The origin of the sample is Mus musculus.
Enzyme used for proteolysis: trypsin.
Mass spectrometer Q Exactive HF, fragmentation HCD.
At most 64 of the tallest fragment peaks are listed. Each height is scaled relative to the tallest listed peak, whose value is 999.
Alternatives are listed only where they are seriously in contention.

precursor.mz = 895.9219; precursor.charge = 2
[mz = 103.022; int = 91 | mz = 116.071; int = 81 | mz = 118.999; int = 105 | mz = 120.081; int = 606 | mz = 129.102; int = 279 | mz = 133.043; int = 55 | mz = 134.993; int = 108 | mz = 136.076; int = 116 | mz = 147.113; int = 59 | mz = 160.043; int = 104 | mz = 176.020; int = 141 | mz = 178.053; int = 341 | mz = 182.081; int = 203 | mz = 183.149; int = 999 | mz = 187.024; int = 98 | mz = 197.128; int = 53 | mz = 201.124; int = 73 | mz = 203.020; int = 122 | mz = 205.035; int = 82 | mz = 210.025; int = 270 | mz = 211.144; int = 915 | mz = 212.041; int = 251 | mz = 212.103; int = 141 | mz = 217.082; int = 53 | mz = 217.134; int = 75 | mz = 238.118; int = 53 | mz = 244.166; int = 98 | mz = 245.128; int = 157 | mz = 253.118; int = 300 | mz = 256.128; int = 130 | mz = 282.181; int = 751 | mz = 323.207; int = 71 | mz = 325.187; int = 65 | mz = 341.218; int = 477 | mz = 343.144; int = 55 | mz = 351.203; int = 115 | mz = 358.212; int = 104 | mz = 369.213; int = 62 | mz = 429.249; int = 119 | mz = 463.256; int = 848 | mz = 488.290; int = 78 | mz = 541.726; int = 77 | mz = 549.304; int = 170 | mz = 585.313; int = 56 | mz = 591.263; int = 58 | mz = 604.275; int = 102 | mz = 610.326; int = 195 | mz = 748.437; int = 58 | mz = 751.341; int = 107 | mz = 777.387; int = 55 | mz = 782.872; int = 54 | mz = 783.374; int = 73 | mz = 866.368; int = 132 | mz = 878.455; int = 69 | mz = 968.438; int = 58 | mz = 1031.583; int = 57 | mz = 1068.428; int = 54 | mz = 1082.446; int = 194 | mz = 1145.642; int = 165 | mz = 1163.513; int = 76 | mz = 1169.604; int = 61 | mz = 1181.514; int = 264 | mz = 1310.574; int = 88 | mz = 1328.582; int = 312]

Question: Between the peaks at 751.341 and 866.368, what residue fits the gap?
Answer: Here the gap is 115.027, a match for aspartate (D) with its residue mass of 115.027.

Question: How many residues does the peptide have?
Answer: Peptide length = 15 residues.

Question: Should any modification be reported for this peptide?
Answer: Modified: yes (carbamidomethylation on C3).

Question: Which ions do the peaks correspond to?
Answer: 463.256: y4, 282.181: int(PIA), 120.081: Imm-F, 1328.582: b11, 253.118: y2, 1181.514: b10, 182.081: y1, 610.326: y5, 1082.446: b9, 866.368: b7, 429.249: int(FPIA), 136.076: Imm-Y, 751.341: b6, 358.212: int(FPI), 604.275: b5, 1310.574: b11-H2O, 541.726: b9^2, 1163.513: b10-H2O, 201.124: b2, 591.263: b10^2, 133.043: Imm-C(cam), 343.144: b3-H2O

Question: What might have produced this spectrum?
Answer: LSC(cam)KDFDSEVFPIAY, very high

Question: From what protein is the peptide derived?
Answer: Immunoglobulin heavy variable V15-2 (Ighv15-2, A0A0A6YX72), residues 39 to 53.

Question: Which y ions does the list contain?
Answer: y1, y2, y4 and y5.

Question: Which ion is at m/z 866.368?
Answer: The ion b7 gives the peak at m/z 866.368; it corresponds to the first 7 residues (LSCKDFD), charge 1+.

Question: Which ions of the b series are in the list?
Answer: b2, b5, b6, b7, b9, b10 and b11.